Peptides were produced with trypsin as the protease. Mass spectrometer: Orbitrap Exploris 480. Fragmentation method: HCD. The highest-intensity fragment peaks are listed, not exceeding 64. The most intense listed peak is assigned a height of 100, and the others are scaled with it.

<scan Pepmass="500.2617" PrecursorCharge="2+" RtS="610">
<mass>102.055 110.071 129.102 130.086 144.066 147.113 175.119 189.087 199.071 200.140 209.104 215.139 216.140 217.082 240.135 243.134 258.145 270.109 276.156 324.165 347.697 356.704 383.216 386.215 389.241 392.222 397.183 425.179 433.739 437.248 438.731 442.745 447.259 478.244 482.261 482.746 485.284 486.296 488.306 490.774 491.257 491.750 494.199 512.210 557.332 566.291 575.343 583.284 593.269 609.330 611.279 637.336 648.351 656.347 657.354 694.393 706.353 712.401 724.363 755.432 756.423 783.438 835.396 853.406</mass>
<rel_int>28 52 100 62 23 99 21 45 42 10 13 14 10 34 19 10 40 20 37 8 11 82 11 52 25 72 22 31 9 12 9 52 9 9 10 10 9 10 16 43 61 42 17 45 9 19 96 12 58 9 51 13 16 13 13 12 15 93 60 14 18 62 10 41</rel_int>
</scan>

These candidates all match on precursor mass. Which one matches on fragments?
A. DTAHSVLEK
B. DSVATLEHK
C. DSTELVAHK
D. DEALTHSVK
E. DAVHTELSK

A, namely DTAHSVLEK.

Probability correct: 99%
Assigned peaks: 147.113 (y1), 276.156 (y2), 389.241 (y3), 488.306 (y4), 575.343 (y5), 712.401 (y6), 356.704 (y6^2), 783.438 (y7), 392.222 (y7^2), 442.745 (y8^2), 217.082 (b2), 425.179 (b4), 512.210 (b5), 611.279 (b6), 724.363 (b7), 853.406 (b8), 129.102 (y1-H2O), 130.086 (y1-NH3), 258.145 (y2-H2O), 557.332 (y5-H2O), 694.393 (y6-H2O), 347.697 (y6-H2O^2), 383.216 (y7-H2O^2), 433.739 (y8-H2O^2), 199.071 (b2-H2O), 270.109 (b3-H2O), 494.199 (b5-H2O), 593.269 (b6-H2O), 706.353 (b7-H2O), 835.396 (b8-H2O), 189.087 (a2), 397.183 (a4), 583.284 (a6), 491.257 (p-H2O^2), 491.750 (p-NH3^2), 209.104 (internal AH), 215.139 (internal LE-CO), 243.134 (internal LE), 324.165 (internal HSV), 437.248 (internal HSVL), 102.055 (E immonium), 110.071 (H immonium)